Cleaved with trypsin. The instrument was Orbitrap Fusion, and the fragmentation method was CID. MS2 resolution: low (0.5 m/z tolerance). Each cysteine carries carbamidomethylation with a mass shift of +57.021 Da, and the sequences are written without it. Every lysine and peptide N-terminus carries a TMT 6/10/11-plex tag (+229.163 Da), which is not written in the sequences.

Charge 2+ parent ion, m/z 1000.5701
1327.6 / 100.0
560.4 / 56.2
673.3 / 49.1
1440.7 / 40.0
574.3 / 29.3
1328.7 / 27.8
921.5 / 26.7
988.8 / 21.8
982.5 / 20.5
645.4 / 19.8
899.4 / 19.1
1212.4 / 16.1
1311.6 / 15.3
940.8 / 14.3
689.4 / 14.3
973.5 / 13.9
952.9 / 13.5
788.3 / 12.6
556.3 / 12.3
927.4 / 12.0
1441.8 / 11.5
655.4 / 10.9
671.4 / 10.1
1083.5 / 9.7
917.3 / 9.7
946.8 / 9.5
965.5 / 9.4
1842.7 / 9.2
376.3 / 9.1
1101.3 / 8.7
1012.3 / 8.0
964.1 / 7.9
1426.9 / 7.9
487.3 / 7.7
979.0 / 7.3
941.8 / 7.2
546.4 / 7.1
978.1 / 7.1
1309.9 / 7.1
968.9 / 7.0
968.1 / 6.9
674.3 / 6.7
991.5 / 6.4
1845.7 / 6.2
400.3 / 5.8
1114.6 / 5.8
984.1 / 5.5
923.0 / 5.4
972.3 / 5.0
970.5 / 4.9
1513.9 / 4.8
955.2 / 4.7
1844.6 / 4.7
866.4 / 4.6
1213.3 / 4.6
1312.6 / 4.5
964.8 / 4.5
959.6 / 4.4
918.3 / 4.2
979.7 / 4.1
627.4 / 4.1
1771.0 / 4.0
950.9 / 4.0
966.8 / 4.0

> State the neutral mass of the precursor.
Result 1999.126 Da; calc: (m/z − 1.00728) × 2.

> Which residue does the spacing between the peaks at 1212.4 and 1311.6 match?
The match is valine (V): gap 99.2, residue mass 99.1.

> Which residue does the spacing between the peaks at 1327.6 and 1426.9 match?
That is a gap of 99.3, so it matches valine (V) (residue mass 99.1).

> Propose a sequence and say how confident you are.
1) GLSSVPEIAEVEPSK (confidence 99%)

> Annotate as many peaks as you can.
1327.6: y10 | 560.4: y3 | 673.3: b5 | 1440.7: b12 | 574.3: b4 | 1328.7: y10+i | 645.4: a5 | 899.4: b7 | 1212.4: b10 | 1311.6: b11 | 689.4: y4 | 788.3: y5 | 556.3: b4-H2O | 1441.8: b12+i | 655.4: b5-H2O | 1083.5: b9 | 917.3: y6 | 376.3: y1 | 1101.3: y8 | 1012.3: b8 | 1426.9: y11 | 487.3: b3 | 674.3: b5+i | 991.5: parent-H2O^2 | 400.3: b2 | 970.5: y7-H2O | 1213.3: b10+i | 1312.6: b11+i | 918.3: y6+i